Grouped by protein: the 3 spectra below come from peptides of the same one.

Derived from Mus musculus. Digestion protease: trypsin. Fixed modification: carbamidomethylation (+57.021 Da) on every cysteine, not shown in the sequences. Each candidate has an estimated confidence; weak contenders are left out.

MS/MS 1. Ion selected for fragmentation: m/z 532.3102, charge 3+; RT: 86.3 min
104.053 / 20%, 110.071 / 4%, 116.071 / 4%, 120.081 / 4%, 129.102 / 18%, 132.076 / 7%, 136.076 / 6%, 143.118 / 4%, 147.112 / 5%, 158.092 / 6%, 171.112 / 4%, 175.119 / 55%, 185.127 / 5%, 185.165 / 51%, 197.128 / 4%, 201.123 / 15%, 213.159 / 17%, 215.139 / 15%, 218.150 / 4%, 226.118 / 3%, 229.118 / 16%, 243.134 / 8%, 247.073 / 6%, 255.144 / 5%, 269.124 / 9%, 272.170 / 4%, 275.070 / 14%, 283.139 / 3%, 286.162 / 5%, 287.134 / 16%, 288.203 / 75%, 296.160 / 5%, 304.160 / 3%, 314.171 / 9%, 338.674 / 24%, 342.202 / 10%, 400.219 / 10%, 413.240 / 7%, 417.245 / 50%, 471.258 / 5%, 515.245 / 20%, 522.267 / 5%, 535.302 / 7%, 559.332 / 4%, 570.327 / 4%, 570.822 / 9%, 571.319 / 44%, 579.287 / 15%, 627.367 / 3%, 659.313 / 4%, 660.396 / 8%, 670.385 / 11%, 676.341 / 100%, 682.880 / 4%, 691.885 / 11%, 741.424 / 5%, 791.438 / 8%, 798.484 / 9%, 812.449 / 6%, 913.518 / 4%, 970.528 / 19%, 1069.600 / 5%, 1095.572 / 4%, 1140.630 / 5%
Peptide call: IVEIAVGDKVPADIR
Conf.: 99%
Explained peaks: internal AV-CO at 143.118 | y_1-NH3 at 158.092 | internal AV at 171.112 | y_1 at 175.119 | internal IA at 185.127 | a_2 at 185.165 | internal VP at 197.128 | internal VE-CO at 201.123 | b_2 at 213.159 | internal EI-CO at 215.139 | internal VE at 229.118 | internal EI at 243.134 | y_5++ at 286.162 | y_2 at 288.203 | internal EIA-H2O at 296.160 | internal EIA at 314.171 | b_3 at 342.202 | internal VGDK at 400.219 | internal VEIA at 413.240 | y_10++ at 535.302 | y_11++ at 570.822 | y_5 at 571.319 | y_12++ at 627.367 | y_6 at 670.385 | y_13-H2O++ at 682.880 | y_13++ at 691.885 | y_14++ at 741.424 | y_7 at 798.484 | y_8 at 913.518 | y_9 at 970.528 | y_10 at 1069.600 | y_11 at 1140.630

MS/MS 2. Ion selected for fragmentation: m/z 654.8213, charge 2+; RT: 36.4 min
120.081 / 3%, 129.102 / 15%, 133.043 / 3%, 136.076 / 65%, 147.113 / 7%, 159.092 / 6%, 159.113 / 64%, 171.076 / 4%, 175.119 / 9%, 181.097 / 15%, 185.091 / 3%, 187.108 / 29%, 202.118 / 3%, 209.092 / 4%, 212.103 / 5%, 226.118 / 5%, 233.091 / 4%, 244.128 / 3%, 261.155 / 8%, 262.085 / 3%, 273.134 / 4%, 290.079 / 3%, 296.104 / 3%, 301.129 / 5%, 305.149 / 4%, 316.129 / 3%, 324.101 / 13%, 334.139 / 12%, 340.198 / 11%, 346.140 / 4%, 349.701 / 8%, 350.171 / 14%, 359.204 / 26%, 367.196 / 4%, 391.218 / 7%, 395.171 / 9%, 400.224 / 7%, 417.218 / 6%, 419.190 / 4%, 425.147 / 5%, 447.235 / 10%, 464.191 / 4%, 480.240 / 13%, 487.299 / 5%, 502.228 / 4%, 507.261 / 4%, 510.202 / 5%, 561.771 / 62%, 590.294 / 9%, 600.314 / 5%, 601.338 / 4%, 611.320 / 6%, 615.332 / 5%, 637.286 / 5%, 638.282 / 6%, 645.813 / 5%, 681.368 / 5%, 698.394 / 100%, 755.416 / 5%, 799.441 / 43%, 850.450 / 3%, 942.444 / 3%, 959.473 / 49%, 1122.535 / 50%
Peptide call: SVYCTPNKPSR
Conf.: 99%
Explained peaks: C(cam) immonium at 133.043 | Y immonium at 136.076 | a_2 at 159.113 | y_1 at 175.119 | internal PS at 185.091 | b_2 at 187.108 | internal PN at 212.103 | internal CT at 262.085 | internal YC-CO at 296.104 | internal YC at 324.101 | internal PNK at 340.198 | y_6++ at 349.701 | b_3 at 350.171 | y_3 at 359.204 | y_7-H2O++ at 391.218 | y_7++ at 400.224 | internal YCT at 425.147 | y_8++ at 480.240 | y_4 at 487.299 | b_4 at 510.202 | y_9++ at 561.771 | y_5 at 601.338 | parent-H2O++ at 645.813 | y_6-NH3 at 681.368 | y_6 at 698.394 | y_7 at 799.441 | y_8-NH3 at 942.444 | y_8 at 959.473 | y_9 at 1122.535

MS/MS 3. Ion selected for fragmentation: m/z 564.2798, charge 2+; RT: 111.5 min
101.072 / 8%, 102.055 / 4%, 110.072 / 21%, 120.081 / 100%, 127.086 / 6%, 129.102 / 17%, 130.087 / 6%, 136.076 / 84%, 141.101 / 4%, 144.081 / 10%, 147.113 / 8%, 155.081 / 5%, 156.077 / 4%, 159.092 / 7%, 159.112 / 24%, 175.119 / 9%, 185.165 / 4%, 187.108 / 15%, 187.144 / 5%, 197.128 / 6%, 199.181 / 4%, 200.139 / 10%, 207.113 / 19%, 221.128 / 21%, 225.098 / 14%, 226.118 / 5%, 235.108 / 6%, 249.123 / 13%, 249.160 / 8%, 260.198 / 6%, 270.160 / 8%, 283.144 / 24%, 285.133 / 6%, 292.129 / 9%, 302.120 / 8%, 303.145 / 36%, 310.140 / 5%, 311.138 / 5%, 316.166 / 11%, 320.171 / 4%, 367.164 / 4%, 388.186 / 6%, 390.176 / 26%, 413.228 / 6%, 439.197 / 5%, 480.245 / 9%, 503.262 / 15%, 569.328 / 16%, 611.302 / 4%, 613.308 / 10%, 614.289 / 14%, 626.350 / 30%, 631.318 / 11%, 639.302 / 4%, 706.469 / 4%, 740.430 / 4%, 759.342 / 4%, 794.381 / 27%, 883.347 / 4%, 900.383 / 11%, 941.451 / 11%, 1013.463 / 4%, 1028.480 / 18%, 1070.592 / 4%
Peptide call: VSFYQLSHF
Conf.: 99%
Explained peaks: Q immonium at 101.072 | H immonium at 110.072 | F immonium at 120.081 | Y immonium at 136.076 | a_2 at 159.112 | b_2 at 187.108 | internal SF-CO at 207.113 | internal SH at 225.098 | internal SF at 235.108 | internal FY-CO at 283.144 | y_2-H2O at 285.133 | internal YQ at 292.129 | y_2 at 303.145 | internal FY at 311.138 | y_5++ at 316.166 | y_3 at 390.176 | internal FYQ at 439.197 | y_4 at 503.262 | y_5-H2O at 613.308 | y_5-NH3 at 614.289 | y_5 at 631.318 | y_6 at 794.381 | y_7 at 941.451 | y_8 at 1028.480

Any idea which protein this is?
Sarcoplasmic/endoplasmic reticulum calcium ATPase 2 (Atp2a2, O55143).

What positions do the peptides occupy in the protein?
IVEIAVGDKVPADIR (150-164), SVYCTPNKPSR (495-505), VSFYQLSHF (864-872).

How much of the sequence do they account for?
3% of the sequence (35 out of 1044 residues).